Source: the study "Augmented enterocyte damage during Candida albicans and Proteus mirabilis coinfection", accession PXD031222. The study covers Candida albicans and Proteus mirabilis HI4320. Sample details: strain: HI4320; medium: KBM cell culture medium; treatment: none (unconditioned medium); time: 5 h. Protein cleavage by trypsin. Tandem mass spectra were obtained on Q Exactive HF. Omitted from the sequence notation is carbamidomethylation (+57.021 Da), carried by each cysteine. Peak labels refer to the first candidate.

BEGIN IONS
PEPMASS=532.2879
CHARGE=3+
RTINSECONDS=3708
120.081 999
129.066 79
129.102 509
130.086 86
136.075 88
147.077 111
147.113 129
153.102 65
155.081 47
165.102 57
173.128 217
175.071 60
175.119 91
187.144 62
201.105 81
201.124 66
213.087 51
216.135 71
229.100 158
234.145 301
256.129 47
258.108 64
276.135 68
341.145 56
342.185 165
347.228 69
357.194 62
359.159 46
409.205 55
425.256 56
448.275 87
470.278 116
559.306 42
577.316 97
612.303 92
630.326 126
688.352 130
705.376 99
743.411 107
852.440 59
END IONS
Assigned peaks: 147.113: y(1) +K | 234.145: y(2) +S | 347.228: y(3) +I | 448.275: y(4) +T | 577.316: y(5) +E | 705.376: y(6) +Q | 852.440: y(7) +F | 175.071: b(2) +SS | 630.326: b(6) | 743.411: b(7) +L | 129.102: y(1)-H2O | 130.086: y(1)-NH3 | 216.135: y(2)-H2O | 559.306: y(5)-H2O | 688.352: y(6)-NH3 | 256.129: b(3)-H2O | 147.077: a(2) | 173.128: int(IS-CO) | 201.105: int(PM-CO) | 201.124: int(IS) | 229.100: int(PM) | 258.108: int(QE) | 276.135: int(FQ) | 342.185: int(PML) | 357.194: int(KPM) | 470.278: int(KPML) | 120.081: imm F
Candidate sequences:
- SSVKPMLFQETISK	99%
Molecular formula: C71H119N17O22S; Error: -1.1 ppm; Bonds covered: 9 of 13; Source protein: Ubiquinol oxidase subunit 2 (cyoA, B4EU46); Position in protein: 267-280